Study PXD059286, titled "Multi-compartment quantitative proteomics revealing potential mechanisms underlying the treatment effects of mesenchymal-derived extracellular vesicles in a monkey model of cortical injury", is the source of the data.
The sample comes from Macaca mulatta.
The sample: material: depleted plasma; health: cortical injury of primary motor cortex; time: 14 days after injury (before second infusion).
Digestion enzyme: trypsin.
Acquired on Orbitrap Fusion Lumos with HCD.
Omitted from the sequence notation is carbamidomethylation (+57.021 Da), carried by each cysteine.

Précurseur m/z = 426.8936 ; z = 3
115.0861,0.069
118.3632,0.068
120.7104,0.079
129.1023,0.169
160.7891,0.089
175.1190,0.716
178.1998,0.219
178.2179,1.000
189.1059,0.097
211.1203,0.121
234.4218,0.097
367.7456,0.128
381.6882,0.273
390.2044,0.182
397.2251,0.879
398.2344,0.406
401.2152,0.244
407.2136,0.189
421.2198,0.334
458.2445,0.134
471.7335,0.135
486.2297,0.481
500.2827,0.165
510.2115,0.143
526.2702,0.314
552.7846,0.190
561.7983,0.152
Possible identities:
* AREEHRVPER	0.99
Formula: C52H87N21O17; Calculated monoisotopic mass: 1277.6589 Da; Backbone bonds with an ion: 5 of 9; Residues the ladder does not order: A1-R2, H5-R6, P8-E9
Interpreted peaks:
115.0861,0.069 ?
118.3632,0.068 ?
120.7104,0.079 ?
129.1023,0.169 ?
160.7891,0.089 ?
175.1190,0.716 y1
178.1998,0.219 ?
178.2179,1.000 ?
189.1059,0.097 ?
211.1203,0.121 b2-NH3
234.4218,0.097 ?
367.7456,0.128 ?
381.6882,0.273 b6-NH3++
390.2044,0.182 b6++
397.2251,0.879 y6++
398.2344,0.406 ?
401.2152,0.244 y3
407.2136,0.189 ?
421.2198,0.334 precursor-NH3+++
458.2445,0.134 ?
471.7335,0.135 ?
486.2297,0.481 b4
500.2827,0.165 y4
510.2115,0.143 ?
526.2702,0.314 y8++
552.7846,0.190 b9++
561.7983,0.152 ?